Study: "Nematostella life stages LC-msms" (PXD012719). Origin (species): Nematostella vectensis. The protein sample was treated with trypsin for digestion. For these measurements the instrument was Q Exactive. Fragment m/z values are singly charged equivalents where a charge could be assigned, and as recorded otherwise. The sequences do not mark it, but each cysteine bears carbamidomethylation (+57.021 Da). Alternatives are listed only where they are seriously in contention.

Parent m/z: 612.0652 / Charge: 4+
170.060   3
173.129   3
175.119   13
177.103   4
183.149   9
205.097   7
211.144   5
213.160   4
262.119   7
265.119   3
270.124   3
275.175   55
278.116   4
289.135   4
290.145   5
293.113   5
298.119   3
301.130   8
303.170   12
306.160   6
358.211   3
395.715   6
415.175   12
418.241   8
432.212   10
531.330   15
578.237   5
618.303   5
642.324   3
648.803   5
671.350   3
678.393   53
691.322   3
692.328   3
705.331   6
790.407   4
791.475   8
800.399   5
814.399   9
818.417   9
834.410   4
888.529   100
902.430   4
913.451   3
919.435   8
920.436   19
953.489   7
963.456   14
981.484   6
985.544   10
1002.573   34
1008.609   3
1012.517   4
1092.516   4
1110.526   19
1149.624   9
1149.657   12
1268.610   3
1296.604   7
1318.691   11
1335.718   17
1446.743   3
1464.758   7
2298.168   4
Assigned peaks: 175.119 (y1), 290.145 (y2), 418.241 (y3), 531.330 (y4), 678.393 (y5), 791.475 (y6), 888.529 (y7), 1002.573 (y8), 1335.718 (y10), 1464.758 (y11), 2298.168 (y18), 205.097 (b2), 618.303 (b5), 705.331 (b6), 818.417 (b7), 981.484 (b8), 1110.526 (b9), 1296.604 (b10), 648.803 (b10++), 985.544 (y8-NH3), 1318.691 (y10-NH3), 1446.743 (y11-H2O), 1092.516 (b9-H2O), 177.103 (a2), 953.489 (a8), 1268.610 (a10), 183.149 (internal PL-CO), 211.144 (internal PL), 262.119 (internal FN), 265.119 (internal YE-CO), 293.113 (internal YE), 301.130 (internal YH), 358.211 (internal PLF)
Peptide matches:
1) FGLYHSLYEWFNPLFLKDR	99%
Modified residues: none
Theoretical neutral mass: 2444.2317 Da
Error: -0.0 ppm
Protein match: alpha-L-fucosidase (NEMVEDRAFT_v1g158453, A7RGT0)
Protein positions: 165-183